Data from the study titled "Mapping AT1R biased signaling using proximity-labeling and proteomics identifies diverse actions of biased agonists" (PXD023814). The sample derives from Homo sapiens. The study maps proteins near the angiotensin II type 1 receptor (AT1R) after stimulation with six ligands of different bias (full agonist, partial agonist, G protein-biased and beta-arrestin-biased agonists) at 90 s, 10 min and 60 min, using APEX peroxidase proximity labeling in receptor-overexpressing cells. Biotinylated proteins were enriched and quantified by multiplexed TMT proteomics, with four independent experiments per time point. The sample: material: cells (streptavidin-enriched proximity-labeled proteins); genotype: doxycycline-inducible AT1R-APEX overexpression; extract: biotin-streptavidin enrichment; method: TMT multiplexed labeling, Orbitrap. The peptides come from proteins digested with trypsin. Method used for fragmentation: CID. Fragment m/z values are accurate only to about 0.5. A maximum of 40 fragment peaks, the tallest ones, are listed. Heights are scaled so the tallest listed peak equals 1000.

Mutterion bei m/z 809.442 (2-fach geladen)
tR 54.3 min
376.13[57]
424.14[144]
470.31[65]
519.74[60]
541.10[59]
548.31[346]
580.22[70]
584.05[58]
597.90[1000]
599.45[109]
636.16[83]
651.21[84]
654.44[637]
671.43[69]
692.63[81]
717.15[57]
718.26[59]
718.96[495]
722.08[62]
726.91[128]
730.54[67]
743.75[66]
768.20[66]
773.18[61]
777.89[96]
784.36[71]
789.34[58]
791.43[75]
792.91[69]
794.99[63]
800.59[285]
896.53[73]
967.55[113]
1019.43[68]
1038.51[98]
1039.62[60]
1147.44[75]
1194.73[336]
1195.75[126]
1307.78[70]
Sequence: [+229.1629]-LQQPEAAAGVLEY
Conf.: confident
Formula: C70[13C]4H117N16[15N]O23
Calculated mass: 1616.8613 Da
Share of listed intensity explained: 30%
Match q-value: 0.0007
Source protein: Serine/threonine-protein kinase mTOR (MTOR, P42345)
Position in protein: 1423-1435
Order not shown by the fragments: L1-Q2, P4-A6, G9-V10, E12-Y13
Assigned peaks: {"424.14": "y3", "580.22": "y5", "599.45": "b3", "651.21": "y6", "800.59": "parent-H2O++", "896.53": "b6", "967.55": "b7", "1019.43": "y10", "1038.51": "b8", "1039.62": "b8 M+1", "1147.44": "y11", "1194.73": "b10", "1195.75": "b10 M+1", "1307.78": "b11"}